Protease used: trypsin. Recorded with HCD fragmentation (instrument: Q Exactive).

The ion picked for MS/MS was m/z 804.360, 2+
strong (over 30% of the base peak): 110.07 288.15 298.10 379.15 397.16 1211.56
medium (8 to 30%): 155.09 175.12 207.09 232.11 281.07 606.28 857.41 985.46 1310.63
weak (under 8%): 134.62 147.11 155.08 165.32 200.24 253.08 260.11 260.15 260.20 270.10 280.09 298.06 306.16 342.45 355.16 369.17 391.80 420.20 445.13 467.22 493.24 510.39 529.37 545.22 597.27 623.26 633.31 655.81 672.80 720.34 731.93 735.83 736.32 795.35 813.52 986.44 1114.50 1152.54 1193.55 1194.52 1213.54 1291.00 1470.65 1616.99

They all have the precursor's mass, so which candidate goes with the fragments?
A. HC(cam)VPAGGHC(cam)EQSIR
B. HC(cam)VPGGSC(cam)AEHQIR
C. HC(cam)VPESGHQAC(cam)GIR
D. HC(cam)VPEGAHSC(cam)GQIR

The peptide is HC(cam)VPEGAHSC(cam)GQIR (D). The matched b and y ions number 11 for A, 10 for B, 13 for C and 16 for D.

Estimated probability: 99%
Peak identities:
ion	m/z
y1	175.12
y5	633.31
y6	720.34
y7	857.41
y9	985.46
y9++	493.24
y10	1114.50
y11	1211.56
y11++	606.28
y12	1310.63
y12++	655.81
y13	1470.65
y13++	735.83
b2	298.10
b3	397.16
b5	623.26
y7-H2O++	420.20
y11-H2O	1193.55
y11-NH3	1194.52
y11-H2O++	597.27
b2-H2O	280.09
b3-H2O	379.15
a2	270.10
a3	369.17
p-H2O++	795.35
int. C(cam)V-CO	232.11
int. C(cam)V	260.11
int. PEGA	355.16
Imm-H	110.07